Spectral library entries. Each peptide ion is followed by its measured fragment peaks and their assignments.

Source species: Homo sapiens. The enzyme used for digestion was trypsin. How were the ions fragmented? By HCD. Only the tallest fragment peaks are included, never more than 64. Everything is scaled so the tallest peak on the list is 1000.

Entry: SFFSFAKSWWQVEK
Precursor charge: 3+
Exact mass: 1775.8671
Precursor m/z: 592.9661
120.081[534] = immonium F
129.103[231] = y1-H2O
130.065[47]
130.087[34] = y1-NH3
143.118[28]
144.081[35]
147.113[70] = y1
159.092[88] = immonium W
162.092[86]
200.140[54] = int AK
207.114[1000] = a2
217.097[14] = b2-H2O
235.108[231] = b2
239.096[14]
240.134[28]
258.146[79] = y2-H2O
267.150[27]
274.119[26] = int SW
276.155[65] = y2
285.011[37]
299.062[25]
306.147[13] = int SFA
315.146[37] = int WQ
355.071[136]
364.167[92] = b3-H2O
375.225[68] = y3
382.178[39] = b3
453.215[24] = int FSFA
460.199[12] = int SWW
485.271[11] = y4-H2O
486.259[29] = y4-NH3
503.281[47] = y4
504.275[14]
518.316[12]
521.276[12]
545.789[31] = y8++
581.312[33] = y9++
581.811[38] = y9++ iso1
587.367[55]
633.343[39]
634.333[14]
654.838[57] = y10++
687.328[12]
689.356[79] = y5
689.907[30]
690.368[31]
698.357[138] = y11++
724.929[33]
762.887[10] = y12-H2O++
763.390[26] = y12-NH3++
771.892[114] = y12++
875.445[66] = y6
944.471[13] = y7-H2O
958.435[13]
962.473[174] = y7
963.683[12]
1040.508[11]
1090.570[65] = y8
1161.614[46] = y9
1162.601[39]
//
Certainty: high

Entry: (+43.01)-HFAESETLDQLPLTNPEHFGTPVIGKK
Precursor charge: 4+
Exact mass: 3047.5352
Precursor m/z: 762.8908
215.140[22] = int TL
229.119[29] = int LD
244.093[92] = int DQ
327.166[26]
330.165[29] = int TLD
332.228[28] = y3
357.176[24] = int LDQ
414.170[27] = b7-H2O++
423.175[47] = b7++
426.232[25] = int PLTN
458.260[51]
470.707[50] = b8-H2O++
471.216[28]
528.220[60] = b4
537.231[26] = b9++
571.347[55]
578.989[165] = y16+++
596.314[28]
614.339[21]
615.252[21] = b5
622.854[85]
628.870[89]
641.434[27] = y6
649.306[50]
655.365[43] = y12++
657.801[28] = b11++
664.355[53]
679.376[49]
685.863[65]
706.330[104] = b12++
712.383[48] = y13++
742.407[187]
744.296[64] = b6
754.402[25] = y14-NH3++
754.904[55]
755.396[27]
819.446[22] = y15++
821.498[39]
827.333[99] = b7-H2O
843.389[157]
845.339[104] = b7
858.977[50] = y16-H2O++
867.981[1000] = y16++
903.426[21]
903.685[23]
924.522[71] = y17++
940.424[56] = b8-H2O
956.474[106]
958.421[29] = b8
961.498[69]
973.932[50]
976.462[85]
977.481[23]
1030.529[22]
1046.067[50] = y19++
1069.546[52]
1073.453[65] = b9
1076.562[21]
1162.589[29]
1164.600[21]
1201.519[140] = b10
1309.711[26] = y12
1314.609[30] = b11
1327.683[23]
//
Certainty: high